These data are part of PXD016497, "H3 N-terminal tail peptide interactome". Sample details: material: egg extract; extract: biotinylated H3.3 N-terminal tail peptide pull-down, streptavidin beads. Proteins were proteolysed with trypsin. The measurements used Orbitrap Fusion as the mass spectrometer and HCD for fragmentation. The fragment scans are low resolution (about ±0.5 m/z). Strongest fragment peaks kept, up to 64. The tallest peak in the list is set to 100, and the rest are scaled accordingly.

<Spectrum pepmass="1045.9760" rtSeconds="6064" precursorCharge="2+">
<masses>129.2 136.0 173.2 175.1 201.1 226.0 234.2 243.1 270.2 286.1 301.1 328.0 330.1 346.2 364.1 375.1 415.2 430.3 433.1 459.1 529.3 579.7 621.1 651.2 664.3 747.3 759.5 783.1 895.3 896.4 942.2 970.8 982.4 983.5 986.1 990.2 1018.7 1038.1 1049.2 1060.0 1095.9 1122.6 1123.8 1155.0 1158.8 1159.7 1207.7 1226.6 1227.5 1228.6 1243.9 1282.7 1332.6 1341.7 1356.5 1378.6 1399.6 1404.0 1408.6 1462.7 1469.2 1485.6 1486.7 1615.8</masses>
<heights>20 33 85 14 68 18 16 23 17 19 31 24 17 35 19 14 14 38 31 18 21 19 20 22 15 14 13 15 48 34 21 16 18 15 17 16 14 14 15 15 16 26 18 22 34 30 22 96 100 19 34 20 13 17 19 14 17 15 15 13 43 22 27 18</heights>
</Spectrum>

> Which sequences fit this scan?
EFSIESGDPFSPFAFSNGR, confident

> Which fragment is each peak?
1226.6 = y11, 895.3 = y8, 346.2 = y3, 896.4 = y8 isotope, 433.1 = y4, 328.0 = y3-H2O, 651.2 = y6, 1485.6 = y14, 364.1 = b3, 982.4 = y9, 459.1 = b4-H2O, 1341.7 = y12, 175.1 = y1, 415.2 = y4-H2O

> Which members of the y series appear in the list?
y1, y3, y4, y6, y8, y9, y11, y12 and y14.

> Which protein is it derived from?
Methylcrotonoyl-CoA carboxylase subunit alpha, mitochondrial (mccc1.S, Q6GMB7), residues 519 to 537.

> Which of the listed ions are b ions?
b3.

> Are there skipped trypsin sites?
No, none.